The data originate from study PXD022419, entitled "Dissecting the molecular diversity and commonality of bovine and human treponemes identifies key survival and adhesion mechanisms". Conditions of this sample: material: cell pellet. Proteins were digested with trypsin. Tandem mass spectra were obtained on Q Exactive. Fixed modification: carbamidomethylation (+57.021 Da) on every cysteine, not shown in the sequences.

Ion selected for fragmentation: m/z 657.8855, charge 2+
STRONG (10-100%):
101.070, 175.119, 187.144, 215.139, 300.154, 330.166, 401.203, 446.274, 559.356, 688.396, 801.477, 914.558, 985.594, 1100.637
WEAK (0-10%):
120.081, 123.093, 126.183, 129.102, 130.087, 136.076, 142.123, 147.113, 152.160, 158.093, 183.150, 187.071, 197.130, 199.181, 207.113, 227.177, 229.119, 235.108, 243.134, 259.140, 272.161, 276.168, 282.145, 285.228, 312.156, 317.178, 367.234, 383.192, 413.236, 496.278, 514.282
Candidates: {"TLDALIELGITR": 0.99}
Mods: none
Formula: C58H103N15O19
Monoisotopic mass: 1313.7555 Da
Mass error: +0.7 ppm
Share of listed intensity explained: 87%
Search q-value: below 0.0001
Order taken from the database: T1-L2, G9-I10
What each peak is:
m/z 158.093: y(1)-NH3
m/z 175.119: y(1)
m/z 187.071: internal DA
m/z 187.144: a(2)
m/z 197.130: b(2)-H2O
m/z 199.181: internal LI-CO
m/z 215.139: b(2)
m/z 227.177: internal LI
m/z 229.119: internal LD
m/z 243.134: internal IE
m/z 259.140: y(2)-NH3
m/z 272.161: internal GIT
m/z 276.168: y(2)
m/z 300.154: internal LDA
m/z 312.156: b(3)-H2O
m/z 330.166: b(3)
m/z 383.192: b(4)-H2O
m/z 401.203: b(4)
m/z 413.236: internal LDAL
m/z 446.274: y(4)
m/z 496.278: b(5)-H2O
m/z 514.282: b(5)
m/z 559.356: y(5)
m/z 688.396: y(6)
m/z 801.477: y(7)
m/z 914.558: y(8)
m/z 985.594: y(9)
m/z 1100.637: y(10)